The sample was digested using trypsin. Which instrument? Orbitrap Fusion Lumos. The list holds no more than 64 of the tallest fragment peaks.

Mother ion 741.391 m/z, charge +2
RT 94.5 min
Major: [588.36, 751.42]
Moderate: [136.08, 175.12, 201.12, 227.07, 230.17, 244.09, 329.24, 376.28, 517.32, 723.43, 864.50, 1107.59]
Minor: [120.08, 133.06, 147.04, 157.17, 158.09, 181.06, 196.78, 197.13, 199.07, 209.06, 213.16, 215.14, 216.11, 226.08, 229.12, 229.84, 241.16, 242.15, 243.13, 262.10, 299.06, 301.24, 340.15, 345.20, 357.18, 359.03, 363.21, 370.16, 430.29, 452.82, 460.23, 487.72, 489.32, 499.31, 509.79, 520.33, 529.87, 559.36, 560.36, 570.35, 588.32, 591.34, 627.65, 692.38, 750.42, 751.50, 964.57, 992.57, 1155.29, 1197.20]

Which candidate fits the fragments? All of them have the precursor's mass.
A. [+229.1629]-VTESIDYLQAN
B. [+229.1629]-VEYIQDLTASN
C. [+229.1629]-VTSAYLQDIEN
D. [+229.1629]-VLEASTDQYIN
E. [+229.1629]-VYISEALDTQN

C, sequence [+229.1629]-VTSAYLQDIEN.

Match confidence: firm, 99%
Fragment matches:
| m/z | ion |
|---|---|
| 133.06 | y_1 |
| 136.08 | Imm-Y |
| 201.12 | internal DI-CO |
| 215.14 | internal IE-CO |
| 229.12 | internal DI |
| 230.17 | whole tag |
| 242.15 | internal LQ |
| 243.13 | internal IE |
| 244.09 | y_2-H2O |
| 262.10 | y_2 |
| 301.24 | a_1 |
| 329.24 | b_1 |
| 357.18 | y_3-H2O |
| 430.29 | b_2 |
| 489.32 | a_3 |
| 499.31 | b_3-H2O |
| 517.32 | b_3 |
| 560.36 | a_4 |
| 570.35 | b_4-H2O |
| 588.36 | b_4 |
| 723.43 | a_5 |
| 751.42 | b_5 |
| 864.50 | b_6 |
| 964.57 | a_7 |
| 992.57 | b_7 |
| 1107.59 | b_8 |